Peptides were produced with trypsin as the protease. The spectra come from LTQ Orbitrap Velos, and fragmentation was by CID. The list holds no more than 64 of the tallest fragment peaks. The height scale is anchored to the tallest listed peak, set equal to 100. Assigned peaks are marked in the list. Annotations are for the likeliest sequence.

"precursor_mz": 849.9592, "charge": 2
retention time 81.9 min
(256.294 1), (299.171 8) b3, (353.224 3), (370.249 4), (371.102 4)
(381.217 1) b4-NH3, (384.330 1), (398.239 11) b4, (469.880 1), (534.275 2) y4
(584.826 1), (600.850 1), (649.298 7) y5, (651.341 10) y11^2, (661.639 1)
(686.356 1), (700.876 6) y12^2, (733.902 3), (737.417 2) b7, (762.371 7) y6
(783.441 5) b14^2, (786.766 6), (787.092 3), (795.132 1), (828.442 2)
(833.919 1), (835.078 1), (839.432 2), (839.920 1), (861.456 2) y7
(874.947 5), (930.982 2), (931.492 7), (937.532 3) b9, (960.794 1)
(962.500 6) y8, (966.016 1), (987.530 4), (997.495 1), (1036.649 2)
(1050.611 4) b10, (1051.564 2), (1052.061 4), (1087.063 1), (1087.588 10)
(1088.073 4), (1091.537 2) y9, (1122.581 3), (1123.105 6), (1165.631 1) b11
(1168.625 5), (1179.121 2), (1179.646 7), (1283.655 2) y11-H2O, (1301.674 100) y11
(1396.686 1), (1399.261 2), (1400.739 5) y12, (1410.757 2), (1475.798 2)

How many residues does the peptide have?
It has 15 residues.

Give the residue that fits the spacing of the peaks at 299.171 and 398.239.
The gap is 99.068, which matches valine (V), residue mass 99.068.

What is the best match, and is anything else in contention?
{"GQLVPLETVLDMLRD": "high"}